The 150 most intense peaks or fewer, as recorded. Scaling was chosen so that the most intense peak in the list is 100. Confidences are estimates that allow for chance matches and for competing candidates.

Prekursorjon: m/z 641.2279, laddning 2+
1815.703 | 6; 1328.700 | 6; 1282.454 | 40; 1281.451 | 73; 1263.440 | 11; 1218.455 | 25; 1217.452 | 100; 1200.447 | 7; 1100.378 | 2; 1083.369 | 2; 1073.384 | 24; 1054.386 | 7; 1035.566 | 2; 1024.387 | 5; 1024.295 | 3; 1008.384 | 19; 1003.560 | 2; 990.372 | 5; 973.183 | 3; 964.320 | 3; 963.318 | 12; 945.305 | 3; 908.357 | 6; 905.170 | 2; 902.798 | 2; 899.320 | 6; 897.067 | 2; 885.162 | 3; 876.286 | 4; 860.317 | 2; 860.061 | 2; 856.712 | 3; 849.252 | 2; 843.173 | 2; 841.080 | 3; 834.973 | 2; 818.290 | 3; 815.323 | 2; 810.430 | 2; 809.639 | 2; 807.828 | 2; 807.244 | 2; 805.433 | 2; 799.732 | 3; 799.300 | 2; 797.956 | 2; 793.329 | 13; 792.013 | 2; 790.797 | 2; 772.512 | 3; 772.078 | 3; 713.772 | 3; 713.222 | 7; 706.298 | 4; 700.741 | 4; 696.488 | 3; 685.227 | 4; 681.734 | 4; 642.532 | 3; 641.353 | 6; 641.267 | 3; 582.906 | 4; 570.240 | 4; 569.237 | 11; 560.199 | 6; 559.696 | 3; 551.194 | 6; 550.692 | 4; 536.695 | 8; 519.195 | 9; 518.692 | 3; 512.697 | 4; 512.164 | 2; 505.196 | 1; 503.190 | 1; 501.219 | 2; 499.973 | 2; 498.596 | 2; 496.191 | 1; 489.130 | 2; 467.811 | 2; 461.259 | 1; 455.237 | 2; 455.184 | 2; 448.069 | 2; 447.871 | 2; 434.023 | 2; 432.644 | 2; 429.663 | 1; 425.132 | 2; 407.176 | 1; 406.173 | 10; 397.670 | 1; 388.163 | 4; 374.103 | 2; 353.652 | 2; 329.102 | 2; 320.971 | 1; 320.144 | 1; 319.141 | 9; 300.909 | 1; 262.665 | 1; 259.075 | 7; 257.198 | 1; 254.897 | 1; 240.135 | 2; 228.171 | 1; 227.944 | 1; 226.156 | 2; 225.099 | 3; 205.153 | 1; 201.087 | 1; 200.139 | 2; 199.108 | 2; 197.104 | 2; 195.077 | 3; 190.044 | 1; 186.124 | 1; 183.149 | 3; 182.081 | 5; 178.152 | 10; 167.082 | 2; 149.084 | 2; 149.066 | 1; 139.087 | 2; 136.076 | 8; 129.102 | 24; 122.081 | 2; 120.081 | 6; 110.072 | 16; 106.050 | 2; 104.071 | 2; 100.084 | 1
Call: (pyro)-QM(ox)DDSHYSHY
Conf.: 99%
Modifications: cyclisation to pyroglutamate on the N-terminus and oxidation on M2 | Molecular formula: C54H68N14O21S | Calculated mass: 1280.4404 Da | Matched intensity: 37% | Bond coverage: 8 of 9 | Order not shown by the fragments: Q1-M2
Fragment annotation: 110.072: immonium H | 136.076: immonium Y | 182.081: y1 | 195.077: b2-CH4SO | 259.075: b2 | 319.141: y2 | 320.144: y2 isotope | 353.652: y5++ | 374.103: b3 | 388.163: y3-H2O | 406.173: y3 | 407.176: y3 isotope | 425.132: b4-CH4SO | 489.130: b4 | 503.190: y8-H2O++ | 512.164: b5-CH4SO | 550.692: b9++ | 569.237: y4 | 570.240: y4 isotope | 685.227: a6 | 706.298: y5 | 713.222: b6 | 793.329: y6 | 876.286: b7 | 899.320: b8-CH4SO | 908.357: y7 | 945.305: b8-H2O | 963.318: b8 | 964.320: b8 isotope | 1100.378: b9 | 1281.451: parent | 1282.454: parent isotope

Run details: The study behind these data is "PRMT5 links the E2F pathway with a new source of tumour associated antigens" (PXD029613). Sample source (organism): Homo sapiens. Recorded for this sample: strain: HCT116; material: colon cancer cells. Digestion protocol: none (no protease). Analysis was carried out on Orbitrap Fusion Lumos.